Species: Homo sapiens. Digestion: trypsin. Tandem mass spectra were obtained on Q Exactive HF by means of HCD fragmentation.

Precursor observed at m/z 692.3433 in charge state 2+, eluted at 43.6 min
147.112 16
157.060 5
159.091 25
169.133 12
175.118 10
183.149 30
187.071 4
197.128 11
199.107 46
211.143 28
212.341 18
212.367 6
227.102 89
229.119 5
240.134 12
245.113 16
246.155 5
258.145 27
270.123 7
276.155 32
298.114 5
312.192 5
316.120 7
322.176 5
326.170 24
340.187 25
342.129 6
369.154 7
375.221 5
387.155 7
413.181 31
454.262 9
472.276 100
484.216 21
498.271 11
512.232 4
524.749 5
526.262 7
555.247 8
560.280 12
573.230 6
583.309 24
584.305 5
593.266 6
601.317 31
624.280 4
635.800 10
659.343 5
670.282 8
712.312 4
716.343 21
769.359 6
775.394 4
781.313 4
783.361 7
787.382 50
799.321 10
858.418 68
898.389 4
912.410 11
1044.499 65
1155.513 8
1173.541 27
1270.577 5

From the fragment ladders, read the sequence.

The neutral mass is 1382.672 Da for the 2+ precursor at m/z 692.3433.

y ions: C-terminus first, starting mass water plus a proton (19.018):
y1 147.112: +128.094 = K
y2 276.155: +129.043 = E
y3 375.221: +99.066 = V
y4 472.276: +97.055 = P
y5 601.317: +129.041 = E
y6 716.343: +115.026 = D
y7 787.382: +71.039 = A
y8 858.418: +71.036 = A
y9 1044.499: +186.081 = W
y10 1173.541: +129.042 = E
Remaining mass between the last y ion and MH+: 210.14 = a gap that fits L/I + P (order open)

b series, read from the N-terminus, beginning at a proton (1.007):
b2 211.143: +210.136 = a gap that fits L/I + P (order open)
b3 340.187: +129.044 = E
b4 526.262: +186.075 = W
b ion 783.361: +257.099 = a gap that fits A + W, or E + Q (order open)
b ion 912.410: +129.049 = E

Sequence with mass gaps: [210.136]EWAADEPVEK.

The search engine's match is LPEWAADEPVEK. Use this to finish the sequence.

210.136 Da is LP, whose residues add up to 210.137.
Total: 1382.672 Da calculated, 1382.672 Da from the precursor.

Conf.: near certain
Matched peaks: 147.11 = y1 +K | 276.16 = y2 +E | 375.22 = y3 +V | 472.28 = y4 +P | 601.32 = y5 +E | 716.34 = y6 +D | 787.38 = y7 +A | 858.42 = y8 +A | 1044.50 = y9 +W | 1173.54 = y10 +E | 635.80 = y11 2+ +P | 211.14 = b2 +LP | 340.19 = b3 +E | 526.26 = b4 +W | 783.36 = b7 +AAD | 912.41 = b8 +E | 258.15 = y2-H2O | 454.26 = y4-H2O | 583.31 = y5-H2O | 322.18 = b3-H2O | 183.15 = a2 | 312.19 = a3 | 498.27 = a4 | 169.13 = int. PV-CO | 187.07 = int. AD | 197.13 = int. PV | 199.11 = int. PE-CO | 227.10 = int. PE | 229.12 = int. VE | 326.17 = int. EPV | 342.13 = int. DEP | 413.18 = int. PEW | 484.22 = int. PEWA | 670.28 = int. PEWAAD | 159.09 = imm. W